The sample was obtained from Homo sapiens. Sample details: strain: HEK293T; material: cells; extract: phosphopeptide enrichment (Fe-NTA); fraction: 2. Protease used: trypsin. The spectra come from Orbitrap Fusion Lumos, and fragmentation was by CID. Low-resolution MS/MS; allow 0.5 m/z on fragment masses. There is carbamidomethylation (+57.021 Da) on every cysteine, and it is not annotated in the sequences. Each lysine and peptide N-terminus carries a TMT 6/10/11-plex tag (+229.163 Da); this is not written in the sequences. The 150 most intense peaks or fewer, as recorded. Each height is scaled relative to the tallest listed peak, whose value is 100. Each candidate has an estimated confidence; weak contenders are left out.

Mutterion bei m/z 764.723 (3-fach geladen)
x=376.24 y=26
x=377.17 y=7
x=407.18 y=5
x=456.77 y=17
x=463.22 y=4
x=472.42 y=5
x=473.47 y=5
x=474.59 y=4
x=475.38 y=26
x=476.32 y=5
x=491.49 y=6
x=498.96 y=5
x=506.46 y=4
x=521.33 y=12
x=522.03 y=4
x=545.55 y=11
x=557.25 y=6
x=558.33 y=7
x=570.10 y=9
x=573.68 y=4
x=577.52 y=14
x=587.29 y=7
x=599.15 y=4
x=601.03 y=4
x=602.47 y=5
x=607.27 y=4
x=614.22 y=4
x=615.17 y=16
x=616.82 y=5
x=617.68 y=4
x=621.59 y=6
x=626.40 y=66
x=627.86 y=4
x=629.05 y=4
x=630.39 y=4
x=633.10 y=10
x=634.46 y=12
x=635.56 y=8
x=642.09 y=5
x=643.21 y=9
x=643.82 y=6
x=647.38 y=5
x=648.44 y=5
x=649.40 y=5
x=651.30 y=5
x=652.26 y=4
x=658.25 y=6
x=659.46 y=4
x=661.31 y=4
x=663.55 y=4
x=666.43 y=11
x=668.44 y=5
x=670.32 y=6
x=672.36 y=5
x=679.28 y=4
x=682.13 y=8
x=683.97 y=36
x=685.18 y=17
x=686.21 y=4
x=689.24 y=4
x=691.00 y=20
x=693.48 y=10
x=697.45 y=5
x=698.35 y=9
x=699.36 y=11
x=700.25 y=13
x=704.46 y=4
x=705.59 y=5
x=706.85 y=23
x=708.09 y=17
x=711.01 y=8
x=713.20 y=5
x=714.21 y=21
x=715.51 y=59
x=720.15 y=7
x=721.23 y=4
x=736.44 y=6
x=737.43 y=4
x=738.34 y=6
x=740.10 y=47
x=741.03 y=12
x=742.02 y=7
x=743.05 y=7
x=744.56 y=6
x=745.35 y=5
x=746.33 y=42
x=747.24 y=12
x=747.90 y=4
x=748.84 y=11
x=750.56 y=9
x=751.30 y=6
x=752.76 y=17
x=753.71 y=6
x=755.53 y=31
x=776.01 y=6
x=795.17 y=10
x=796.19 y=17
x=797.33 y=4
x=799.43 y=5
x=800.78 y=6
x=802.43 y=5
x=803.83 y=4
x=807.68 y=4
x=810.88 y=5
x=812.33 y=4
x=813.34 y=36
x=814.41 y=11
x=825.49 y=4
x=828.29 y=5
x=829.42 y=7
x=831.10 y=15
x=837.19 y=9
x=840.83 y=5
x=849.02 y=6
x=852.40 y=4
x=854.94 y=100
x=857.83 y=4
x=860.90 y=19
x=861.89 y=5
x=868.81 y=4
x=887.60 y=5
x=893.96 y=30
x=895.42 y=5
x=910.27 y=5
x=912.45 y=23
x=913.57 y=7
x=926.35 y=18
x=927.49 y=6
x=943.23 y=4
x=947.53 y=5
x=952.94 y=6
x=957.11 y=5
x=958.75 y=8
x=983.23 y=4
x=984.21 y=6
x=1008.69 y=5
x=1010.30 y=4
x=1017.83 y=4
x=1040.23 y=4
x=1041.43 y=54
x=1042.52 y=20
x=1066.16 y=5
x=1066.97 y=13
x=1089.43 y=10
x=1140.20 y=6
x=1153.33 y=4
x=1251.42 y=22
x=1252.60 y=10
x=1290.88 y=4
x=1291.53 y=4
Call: ELLEVVEPEVLQDS(+79.97)LDR, 0.99
PTMs: phosphorylation on S14; Molecular formula: C94[13C]4H164N22[15N]O37P; Matched intensity: 28%; Bond coverage: 6 of 16; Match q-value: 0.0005; Residues whose order the peaks leave open: E1-E4, P8-E9, L11-D13, S14-R17
Explained peaks:
y4 570.10
y9++ or y10-H3PO4++ 577.52
y10++ 626.40
b9++ 634.46
b10++ 683.97
y11++ 691.00
b4 714.21
y12++ or b11++ 740.10
y6-NH3 796.19
y6-NH3 M+1 797.33
y6 or b5 813.34
y7-H3PO4 828.29
b6 912.45
b6 M+1 913.57
y7 926.35
b7 1041.43
b7 M+1 1042.52
y10 1251.42
y10 M+1 1252.60